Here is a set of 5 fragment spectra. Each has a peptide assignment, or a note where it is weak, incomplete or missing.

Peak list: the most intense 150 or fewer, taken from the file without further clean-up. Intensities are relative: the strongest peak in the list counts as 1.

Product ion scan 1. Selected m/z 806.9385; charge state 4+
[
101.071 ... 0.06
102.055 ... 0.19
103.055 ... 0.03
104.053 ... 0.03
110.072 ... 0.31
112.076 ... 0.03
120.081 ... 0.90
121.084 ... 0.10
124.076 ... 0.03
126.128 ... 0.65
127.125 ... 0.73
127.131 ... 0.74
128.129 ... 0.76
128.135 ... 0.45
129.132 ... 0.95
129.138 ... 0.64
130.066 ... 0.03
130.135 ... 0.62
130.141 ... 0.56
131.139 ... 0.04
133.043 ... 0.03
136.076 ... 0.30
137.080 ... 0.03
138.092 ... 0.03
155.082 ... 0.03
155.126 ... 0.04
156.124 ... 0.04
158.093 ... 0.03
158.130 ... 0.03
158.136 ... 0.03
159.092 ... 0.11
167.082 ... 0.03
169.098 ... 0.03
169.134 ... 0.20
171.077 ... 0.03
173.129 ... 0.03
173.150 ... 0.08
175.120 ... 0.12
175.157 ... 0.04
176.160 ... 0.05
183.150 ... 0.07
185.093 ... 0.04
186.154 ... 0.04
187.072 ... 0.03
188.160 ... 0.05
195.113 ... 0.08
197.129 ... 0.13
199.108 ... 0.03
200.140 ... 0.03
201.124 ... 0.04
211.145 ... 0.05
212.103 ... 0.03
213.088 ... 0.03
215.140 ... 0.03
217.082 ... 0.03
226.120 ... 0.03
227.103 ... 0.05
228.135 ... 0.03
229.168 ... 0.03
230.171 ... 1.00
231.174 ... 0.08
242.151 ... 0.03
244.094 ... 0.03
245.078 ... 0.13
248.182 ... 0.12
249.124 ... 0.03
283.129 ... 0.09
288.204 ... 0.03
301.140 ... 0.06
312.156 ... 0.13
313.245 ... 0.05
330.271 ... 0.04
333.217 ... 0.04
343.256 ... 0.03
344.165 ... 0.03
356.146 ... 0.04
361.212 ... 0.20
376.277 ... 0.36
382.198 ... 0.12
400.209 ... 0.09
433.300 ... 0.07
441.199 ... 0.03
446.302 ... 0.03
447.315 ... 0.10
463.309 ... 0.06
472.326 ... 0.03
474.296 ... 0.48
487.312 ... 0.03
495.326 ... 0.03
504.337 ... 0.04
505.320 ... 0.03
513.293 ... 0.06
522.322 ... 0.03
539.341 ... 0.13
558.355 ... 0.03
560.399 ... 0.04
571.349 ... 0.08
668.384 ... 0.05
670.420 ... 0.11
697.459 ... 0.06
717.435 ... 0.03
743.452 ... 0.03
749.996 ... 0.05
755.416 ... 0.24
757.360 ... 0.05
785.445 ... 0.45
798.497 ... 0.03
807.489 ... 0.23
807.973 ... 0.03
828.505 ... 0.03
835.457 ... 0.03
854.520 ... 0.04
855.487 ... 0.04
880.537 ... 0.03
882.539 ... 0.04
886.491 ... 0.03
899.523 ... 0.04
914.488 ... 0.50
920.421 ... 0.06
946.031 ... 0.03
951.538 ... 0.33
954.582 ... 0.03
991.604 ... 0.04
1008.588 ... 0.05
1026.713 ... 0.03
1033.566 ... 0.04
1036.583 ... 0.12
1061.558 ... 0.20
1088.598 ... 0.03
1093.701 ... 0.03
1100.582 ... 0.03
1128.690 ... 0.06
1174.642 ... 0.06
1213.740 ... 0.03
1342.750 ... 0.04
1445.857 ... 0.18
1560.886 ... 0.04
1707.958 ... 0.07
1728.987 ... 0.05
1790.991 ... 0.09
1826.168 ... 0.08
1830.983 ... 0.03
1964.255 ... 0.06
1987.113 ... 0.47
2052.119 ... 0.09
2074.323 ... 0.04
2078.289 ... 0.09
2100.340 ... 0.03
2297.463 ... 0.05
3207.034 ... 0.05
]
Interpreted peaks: 376.277 y(1), 539.341 y(2), 668.384 y(3), 755.416 y(4), 951.538 y(6), 1088.598 y(7), 1445.857 y(8), 1560.886 y(9), 1707.958 y(10), 361.212 b(1), 474.296 b(2), 571.349 b(3), 670.420 b(4), 785.445 b(5), 914.488 b(6), 1061.558 b(7), 1174.642 b(8), 1790.991 y(11)-64, 1987.113 y(13)-64, 333.217 a(1), 446.302 a(2), 886.491 a(6), 1033.566 a(7), 169.134 int. PV-28, 183.150 int. LP-28, 197.129 int. PV, 211.145 int. LP, 217.082 int. SE, 245.078 int. DE, 312.156 int. PVD, 344.165 int. PVM(ox), 441.199 int. PVDE, 495.326 int. K(tmt)H, 102.055 Imm-E, 104.053 Imm-M, 110.072 Imm-H, 120.081 Imm-F, 136.076 Imm-Y, 230.171 tag ion, 126.128 reporter ion, 127.125 reporter ion, 127.131 reporter ion, 128.129 reporter ion, 128.135 reporter ion, 129.132 reporter ion, 129.138 reporter ion, 130.135 reporter ion, 130.141 reporter ion, 131.139 reporter ion, 121.084 Imm-F M+1, 137.080 Imm-Y M+1, 231.174 tag ion M+1
Putative IDs: {"(tmt)-MLPVDEFLPVM(ox)FDK(tmt)HPVSEYK(tmt)": "99%"}
Explained intensity: 75%; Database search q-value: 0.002; Protein: Procollagen galactosyltransferase 1 (COLGALT1, Q8NBJ5); Order taken from the database: P9-M11, P16-V17

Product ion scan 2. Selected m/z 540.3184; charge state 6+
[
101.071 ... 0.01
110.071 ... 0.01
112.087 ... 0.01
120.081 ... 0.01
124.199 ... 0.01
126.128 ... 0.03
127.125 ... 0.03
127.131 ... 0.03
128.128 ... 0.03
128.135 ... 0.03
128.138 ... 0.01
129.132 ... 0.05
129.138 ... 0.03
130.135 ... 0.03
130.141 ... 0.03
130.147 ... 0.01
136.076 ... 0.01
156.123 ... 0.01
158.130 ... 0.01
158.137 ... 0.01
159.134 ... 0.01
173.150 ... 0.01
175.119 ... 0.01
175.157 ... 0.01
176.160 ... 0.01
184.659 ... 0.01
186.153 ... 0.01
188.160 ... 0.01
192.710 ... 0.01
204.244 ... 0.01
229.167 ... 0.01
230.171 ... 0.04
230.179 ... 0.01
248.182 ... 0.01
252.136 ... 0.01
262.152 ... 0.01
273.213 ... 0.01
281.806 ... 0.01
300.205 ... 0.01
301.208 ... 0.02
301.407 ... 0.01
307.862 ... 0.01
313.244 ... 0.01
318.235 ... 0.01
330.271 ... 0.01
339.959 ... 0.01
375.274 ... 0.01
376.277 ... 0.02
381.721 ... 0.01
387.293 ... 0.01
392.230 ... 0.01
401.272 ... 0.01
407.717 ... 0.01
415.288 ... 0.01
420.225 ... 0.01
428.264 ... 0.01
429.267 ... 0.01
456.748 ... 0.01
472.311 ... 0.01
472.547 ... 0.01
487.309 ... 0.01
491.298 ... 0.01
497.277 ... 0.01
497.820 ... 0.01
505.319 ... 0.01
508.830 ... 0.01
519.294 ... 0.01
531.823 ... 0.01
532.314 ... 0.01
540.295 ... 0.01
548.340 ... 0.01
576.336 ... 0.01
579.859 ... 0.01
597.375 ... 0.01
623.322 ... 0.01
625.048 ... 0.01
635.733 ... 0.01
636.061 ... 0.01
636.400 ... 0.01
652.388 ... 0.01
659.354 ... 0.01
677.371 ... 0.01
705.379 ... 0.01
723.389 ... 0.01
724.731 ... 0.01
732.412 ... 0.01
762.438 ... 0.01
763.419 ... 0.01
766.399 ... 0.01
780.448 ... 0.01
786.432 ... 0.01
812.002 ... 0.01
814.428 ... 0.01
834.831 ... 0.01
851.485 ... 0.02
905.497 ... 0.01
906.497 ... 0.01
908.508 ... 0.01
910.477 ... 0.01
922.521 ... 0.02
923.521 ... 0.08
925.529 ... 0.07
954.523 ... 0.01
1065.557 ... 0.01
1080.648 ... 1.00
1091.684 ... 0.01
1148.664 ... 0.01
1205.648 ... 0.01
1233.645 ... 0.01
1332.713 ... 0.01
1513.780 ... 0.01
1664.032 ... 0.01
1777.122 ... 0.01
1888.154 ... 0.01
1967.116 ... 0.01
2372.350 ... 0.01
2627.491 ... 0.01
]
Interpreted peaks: 376.277 y(1), 497.820 y(5)(2+), 1091.684 y(6), 1664.032 y(9), 1777.122 y(10), 635.733 y(11)(3+), 677.371 b(5), 814.428 b(6), 407.717 b(6)(2+), 1065.557 b(9), 1233.645 b(11), 1332.713 b(12), 954.523 b(22)(3+), 1888.154 y(11)-17, 659.354 b(5)-18, 786.432 a(6), 1205.648 a(11), 101.071 Imm-Q, 110.071 Imm-H, 230.171 tag ion, 126.128 reporter ion, 127.125 reporter ion, 127.131 reporter ion, 128.128 reporter ion, 128.135 reporter ion, 128.138 reporter ion, 129.132 reporter ion, 129.138 reporter ion, 130.135 reporter ion, 130.141 reporter ion, 130.147 reporter ion
Putative IDs: {"(tmt)-SSTATHPPGPAVQLNK(tmt)TPSSSK(tmt)K(tmt)": "60%"}

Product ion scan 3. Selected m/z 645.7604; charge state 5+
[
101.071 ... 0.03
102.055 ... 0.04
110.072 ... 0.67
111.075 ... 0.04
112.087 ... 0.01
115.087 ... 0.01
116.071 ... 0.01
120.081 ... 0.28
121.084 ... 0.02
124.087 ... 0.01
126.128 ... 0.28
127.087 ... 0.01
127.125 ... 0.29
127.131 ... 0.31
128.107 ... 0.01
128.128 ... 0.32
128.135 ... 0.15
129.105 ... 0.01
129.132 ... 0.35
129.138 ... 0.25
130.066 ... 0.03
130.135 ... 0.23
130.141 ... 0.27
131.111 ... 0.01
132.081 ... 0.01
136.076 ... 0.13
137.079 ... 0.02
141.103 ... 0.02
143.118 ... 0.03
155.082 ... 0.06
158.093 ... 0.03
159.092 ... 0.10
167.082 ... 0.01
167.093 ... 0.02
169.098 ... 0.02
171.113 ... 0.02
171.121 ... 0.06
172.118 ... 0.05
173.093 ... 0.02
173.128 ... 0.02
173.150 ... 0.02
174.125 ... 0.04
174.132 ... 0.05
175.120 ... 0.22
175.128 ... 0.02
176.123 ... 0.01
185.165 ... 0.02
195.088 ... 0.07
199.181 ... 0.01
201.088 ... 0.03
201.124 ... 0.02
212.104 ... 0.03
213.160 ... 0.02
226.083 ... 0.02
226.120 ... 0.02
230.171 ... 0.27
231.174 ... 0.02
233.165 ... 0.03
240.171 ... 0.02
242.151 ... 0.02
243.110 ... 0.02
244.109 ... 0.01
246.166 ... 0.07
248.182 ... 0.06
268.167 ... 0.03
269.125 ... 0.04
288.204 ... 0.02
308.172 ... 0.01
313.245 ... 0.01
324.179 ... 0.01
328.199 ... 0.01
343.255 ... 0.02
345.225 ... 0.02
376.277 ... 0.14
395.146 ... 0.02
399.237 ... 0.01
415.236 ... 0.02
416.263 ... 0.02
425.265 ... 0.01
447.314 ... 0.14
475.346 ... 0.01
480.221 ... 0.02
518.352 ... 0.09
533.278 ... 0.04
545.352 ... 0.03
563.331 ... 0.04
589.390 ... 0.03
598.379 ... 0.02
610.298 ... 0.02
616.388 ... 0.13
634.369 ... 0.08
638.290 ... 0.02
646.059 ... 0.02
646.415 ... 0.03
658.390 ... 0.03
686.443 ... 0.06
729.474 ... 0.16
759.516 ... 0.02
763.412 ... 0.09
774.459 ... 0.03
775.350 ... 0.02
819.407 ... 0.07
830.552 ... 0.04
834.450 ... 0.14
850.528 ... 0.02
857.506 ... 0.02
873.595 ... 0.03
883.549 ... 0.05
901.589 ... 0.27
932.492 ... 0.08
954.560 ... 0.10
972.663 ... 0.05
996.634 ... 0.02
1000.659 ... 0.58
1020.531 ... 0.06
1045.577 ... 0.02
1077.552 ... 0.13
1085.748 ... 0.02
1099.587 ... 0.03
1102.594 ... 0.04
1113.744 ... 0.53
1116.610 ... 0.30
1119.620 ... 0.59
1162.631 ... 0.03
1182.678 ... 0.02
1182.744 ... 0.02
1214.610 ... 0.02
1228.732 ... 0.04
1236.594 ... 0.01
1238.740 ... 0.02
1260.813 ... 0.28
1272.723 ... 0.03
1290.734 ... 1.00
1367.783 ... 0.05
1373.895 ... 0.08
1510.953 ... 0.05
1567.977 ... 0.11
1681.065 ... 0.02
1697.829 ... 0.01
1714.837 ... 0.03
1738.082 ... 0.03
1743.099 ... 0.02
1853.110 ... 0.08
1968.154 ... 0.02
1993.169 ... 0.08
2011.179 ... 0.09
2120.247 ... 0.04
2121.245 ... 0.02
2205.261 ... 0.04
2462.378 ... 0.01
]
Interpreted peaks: 175.120 y(1), 288.204 y(2), 345.225 y(3), 416.263 y(4), 563.331 y(5), 634.369 y(6), 763.412 y(7), 834.450 y(8), 1020.531 y(9), 1077.552 y(10), 1214.610 y(11), 1714.837 y(17), 759.516 b(3), 830.552 b(4), 901.589 b(5), 1000.659 b(6), 1113.744 b(7), 1260.813 b(8), 1373.895 b(9), 1510.953 b(10), 1567.977 b(11), 1681.065 b(12), 1738.082 b(13), 1853.110 b(14), 2011.179 b(16), 2205.261 b(18), 2462.378 b(20), 158.093 y(1)-17, 328.199 y(3)-17, 399.237 y(4)-17, 1993.169 b(16)-18, 873.595 a(5), 972.663 a(6), 1085.748 a(7), 143.118 int. AV-28, 155.082 int. AT-18, 167.093 int. HG-28, 171.113 int. AV, 173.093 int. AT, 185.165 int. VI-28, 195.088 int. HG, 201.088 int. AE, 213.160 int. VI, 242.151 int. AAV, 244.109 int. GW, 308.172 int. LHG, 102.055 Imm-E, 110.072 Imm-H, 112.087 Imm-R-17, 120.081 Imm-F, 159.092 Imm-W, 230.171 tag ion, 126.128 reporter ion, 127.125 reporter ion, 127.131 reporter ion, 128.128 reporter ion, 128.135 reporter ion, 129.132 reporter ion, 129.138 reporter ion, 130.135 reporter ion, 130.141 reporter ion, 111.075 Imm-H M+1, 121.084 Imm-F M+1, 176.123 y(1) M+1, 231.174 tag ion M+1
Putative IDs: {"(tmt)-K(tmt)ATAAVIFLHGLGDTGHGWAEAFAGIR": "99%"}
Explained intensity: 61%; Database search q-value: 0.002; Protein: Acyl-protein thioesterase 1 (LYPLA1, O75608); Order taken from the database: K1-T3, T15-G16

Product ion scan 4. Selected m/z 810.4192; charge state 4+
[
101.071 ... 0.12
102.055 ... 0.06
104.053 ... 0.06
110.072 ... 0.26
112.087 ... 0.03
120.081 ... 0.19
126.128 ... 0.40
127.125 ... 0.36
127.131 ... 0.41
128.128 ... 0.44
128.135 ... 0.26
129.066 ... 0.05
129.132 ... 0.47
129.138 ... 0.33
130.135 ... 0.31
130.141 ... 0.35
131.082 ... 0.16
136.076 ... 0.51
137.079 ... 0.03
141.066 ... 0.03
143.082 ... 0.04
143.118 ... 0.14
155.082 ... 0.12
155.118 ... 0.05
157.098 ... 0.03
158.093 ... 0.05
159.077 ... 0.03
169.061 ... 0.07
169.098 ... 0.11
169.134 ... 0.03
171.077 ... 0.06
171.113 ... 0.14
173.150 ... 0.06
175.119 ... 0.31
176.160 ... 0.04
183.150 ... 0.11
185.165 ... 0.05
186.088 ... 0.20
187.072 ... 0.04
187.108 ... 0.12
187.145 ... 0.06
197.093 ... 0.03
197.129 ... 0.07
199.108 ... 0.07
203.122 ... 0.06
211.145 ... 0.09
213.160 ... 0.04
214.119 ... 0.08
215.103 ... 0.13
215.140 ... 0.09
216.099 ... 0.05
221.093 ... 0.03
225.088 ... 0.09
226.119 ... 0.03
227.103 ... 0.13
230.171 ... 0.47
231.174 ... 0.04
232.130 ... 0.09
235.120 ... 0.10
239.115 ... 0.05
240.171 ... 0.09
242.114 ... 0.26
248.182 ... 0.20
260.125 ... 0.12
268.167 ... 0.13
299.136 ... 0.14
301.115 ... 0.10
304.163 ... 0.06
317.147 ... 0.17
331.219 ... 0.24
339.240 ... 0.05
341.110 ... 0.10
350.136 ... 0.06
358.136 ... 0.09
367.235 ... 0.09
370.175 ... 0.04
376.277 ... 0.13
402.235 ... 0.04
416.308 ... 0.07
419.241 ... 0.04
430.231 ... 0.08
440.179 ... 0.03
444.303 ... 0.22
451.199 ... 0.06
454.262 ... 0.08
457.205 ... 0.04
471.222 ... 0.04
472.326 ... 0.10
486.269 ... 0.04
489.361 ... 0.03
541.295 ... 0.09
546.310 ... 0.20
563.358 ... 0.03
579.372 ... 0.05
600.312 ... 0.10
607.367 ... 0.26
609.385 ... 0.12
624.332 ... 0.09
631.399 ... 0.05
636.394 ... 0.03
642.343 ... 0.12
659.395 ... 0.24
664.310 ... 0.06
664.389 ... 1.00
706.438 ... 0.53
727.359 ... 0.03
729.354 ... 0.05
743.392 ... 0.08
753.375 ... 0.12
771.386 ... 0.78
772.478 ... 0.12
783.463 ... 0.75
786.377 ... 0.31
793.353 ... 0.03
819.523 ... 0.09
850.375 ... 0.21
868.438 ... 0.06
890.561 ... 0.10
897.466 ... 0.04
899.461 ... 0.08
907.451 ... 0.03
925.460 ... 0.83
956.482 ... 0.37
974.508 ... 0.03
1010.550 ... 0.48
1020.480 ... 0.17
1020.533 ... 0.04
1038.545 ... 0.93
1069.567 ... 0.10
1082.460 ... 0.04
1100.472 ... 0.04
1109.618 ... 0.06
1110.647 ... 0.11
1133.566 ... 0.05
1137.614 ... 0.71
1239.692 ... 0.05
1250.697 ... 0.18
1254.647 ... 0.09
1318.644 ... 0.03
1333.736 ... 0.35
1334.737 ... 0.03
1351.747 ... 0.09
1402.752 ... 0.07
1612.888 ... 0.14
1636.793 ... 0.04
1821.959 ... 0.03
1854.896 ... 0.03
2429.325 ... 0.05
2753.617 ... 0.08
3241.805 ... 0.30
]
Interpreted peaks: 175.119 y(1), 304.163 y(2), 451.199 y(3), 664.310 y(5), 793.353 y(6), 850.375 y(7), 1020.480 y(9), 1133.566 y(10), 1318.644 y(12), 454.262 b(2), 541.295 b(3), 642.343 b(4), 771.386 b(5), 868.438 b(6), 925.460 b(7), 1038.545 b(8), 1137.614 b(9), 1250.697 b(10), 1351.747 b(11), 1821.959 b(16), 158.093 y(1)-17, 486.269 y(4)-64, 600.312 y(5)-64, 729.354 y(6)-64, 899.461 y(8)-64, 956.482 y(9)-64, 1069.567 y(10)-64, 1254.647 y(12)-64, 786.377 y(15)-18(2+), 624.332 b(4)-18, 753.375 b(5)-18, 907.451 b(7)-18, 1020.533 b(8)-18, 1333.736 b(11)-18, 743.392 a(5), 897.466 a(7), 1010.550 a(8), 1109.618 a(9), 268.167 int. PGL, 301.115 int. QGD, 358.136 int. GQGD, 367.235 int. PGLV, 101.071 Imm-Q, 102.055 Imm-E, 104.053 Imm-M, 110.072 Imm-H, 112.087 Imm-R-17, 230.171 tag ion, 126.128 reporter ion, 127.125 reporter ion, 127.131 reporter ion, 128.128 reporter ion, 128.135 reporter ion, 129.132 reporter ion, 129.138 reporter ion, 130.135 reporter ion, 130.141 reporter ion, 231.174 tag ion M+1, 1334.737 b(11)-18 M+1
Putative IDs: {"(tmt)-SHSTEPGLVLTLGQGDVGQLGLGENVM(ox)ER": "99%"}
Explained intensity: 53%; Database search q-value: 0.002; Protein: Regulator of chromosome condensation (RCC1, P18754); Order taken from the database: S1-H2, L12-D16, G18-Q19, G21-L22, N25-V26

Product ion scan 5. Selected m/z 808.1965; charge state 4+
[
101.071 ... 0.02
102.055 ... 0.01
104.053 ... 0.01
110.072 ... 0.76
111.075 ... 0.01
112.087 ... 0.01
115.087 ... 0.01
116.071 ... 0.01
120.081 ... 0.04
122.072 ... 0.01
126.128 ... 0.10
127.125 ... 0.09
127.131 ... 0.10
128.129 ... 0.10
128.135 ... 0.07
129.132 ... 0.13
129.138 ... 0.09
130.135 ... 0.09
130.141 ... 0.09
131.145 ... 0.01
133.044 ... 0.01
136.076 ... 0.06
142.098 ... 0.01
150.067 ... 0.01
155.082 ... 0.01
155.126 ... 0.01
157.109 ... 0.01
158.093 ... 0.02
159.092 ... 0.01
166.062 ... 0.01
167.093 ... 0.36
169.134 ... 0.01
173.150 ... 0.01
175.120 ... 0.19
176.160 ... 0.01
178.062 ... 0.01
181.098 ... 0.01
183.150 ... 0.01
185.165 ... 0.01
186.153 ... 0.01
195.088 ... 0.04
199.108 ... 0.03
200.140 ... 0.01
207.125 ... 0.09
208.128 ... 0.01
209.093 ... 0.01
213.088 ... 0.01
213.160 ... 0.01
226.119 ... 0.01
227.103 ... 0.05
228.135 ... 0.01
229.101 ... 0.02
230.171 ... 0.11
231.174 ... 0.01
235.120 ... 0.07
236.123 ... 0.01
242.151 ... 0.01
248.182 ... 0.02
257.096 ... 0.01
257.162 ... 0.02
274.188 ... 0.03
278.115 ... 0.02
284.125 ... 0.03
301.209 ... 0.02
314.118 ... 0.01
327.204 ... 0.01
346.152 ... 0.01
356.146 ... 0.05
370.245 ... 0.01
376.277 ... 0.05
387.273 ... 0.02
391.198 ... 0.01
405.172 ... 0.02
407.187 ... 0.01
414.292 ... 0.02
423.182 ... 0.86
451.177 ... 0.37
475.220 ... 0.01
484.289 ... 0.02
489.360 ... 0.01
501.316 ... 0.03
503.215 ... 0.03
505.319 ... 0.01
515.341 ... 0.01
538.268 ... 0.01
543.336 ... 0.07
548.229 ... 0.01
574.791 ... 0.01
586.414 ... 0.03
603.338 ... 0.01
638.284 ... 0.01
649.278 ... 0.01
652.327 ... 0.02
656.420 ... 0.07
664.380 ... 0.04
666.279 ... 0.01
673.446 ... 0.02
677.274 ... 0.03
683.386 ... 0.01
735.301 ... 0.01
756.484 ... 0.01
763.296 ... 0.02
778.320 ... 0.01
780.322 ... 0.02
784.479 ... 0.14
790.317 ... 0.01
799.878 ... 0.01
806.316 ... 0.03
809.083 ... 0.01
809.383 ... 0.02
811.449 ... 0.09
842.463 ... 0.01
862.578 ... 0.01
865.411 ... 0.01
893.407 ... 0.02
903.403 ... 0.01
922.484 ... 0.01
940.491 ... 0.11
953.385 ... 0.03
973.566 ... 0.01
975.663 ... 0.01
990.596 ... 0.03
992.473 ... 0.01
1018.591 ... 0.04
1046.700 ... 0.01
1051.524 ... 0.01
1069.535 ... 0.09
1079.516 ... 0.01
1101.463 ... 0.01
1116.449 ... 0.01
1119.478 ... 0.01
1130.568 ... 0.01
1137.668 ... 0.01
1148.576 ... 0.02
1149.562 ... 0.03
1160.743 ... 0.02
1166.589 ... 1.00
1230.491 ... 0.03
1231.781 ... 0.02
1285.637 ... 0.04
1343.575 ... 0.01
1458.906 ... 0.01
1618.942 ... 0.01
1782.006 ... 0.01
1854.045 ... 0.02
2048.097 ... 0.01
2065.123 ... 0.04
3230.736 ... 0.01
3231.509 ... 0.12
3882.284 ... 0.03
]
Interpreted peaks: 376.277 y(1), 505.319 y(2), 862.578 y(3), 975.663 y(4), 1046.700 y(5), 1160.743 y(6), 1231.781 y(7), 1458.906 y(9), 1618.942 y(10), 1782.006 y(11), 2065.123 y(14), 301.209 b(1), 414.292 b(2), 543.336 b(3), 656.420 b(4), 784.479 b(5), 1018.591 b(7), 2048.097 y(14)-17, 515.341 a(3), 756.484 a(5), 990.596 a(7), 200.140 int. NL-28, 207.125 int. PH-28, 213.088 int. PD, 226.119 int. QP, 228.135 int. NL, 235.120 int. PH, 242.151 int. LQ, 284.125 int. PDA, 101.071 Imm-Q, 102.055 Imm-E, 110.072 Imm-H, 120.081 Imm-F, 133.044 Imm-C(cam), 136.076 Imm-Y, 230.171 tag ion, 126.128 reporter ion, 127.125 reporter ion, 127.131 reporter ion, 128.129 reporter ion, 128.135 reporter ion, 129.132 reporter ion, 129.138 reporter ion, 130.135 reporter ion, 130.141 reporter ion, 131.145 reporter ion, 111.075 Imm-H M+1, 208.128 int. PH-28 M+1, 231.174 tag ion M+1, 236.123 int. PH M+1
Putative IDs: {"(tmt)-AIELQPHFPDAYC(cam)NLANALK(tmt)EK(tmt)": "99%"}
Explained intensity: 38%; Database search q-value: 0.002; Protein: UDP-N-acetylglucosamine--peptide N-acetylglucosaminyltransferase 110 kDa subunit (OGT, O15294); Order taken from the database: P6-H7, P9-A11, N14-L15

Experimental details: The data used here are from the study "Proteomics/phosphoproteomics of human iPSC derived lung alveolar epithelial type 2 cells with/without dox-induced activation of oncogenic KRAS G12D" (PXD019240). The sample comes from Homo sapiens. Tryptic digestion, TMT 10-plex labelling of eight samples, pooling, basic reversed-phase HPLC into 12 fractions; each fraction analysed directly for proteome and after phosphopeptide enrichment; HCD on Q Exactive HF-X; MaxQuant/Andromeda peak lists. The digesting enzyme was trypsin. Recorded on Q Exactive HF-X. Fragment m/z values are singly charged equivalents where a charge could be assigned, and as recorded otherwise.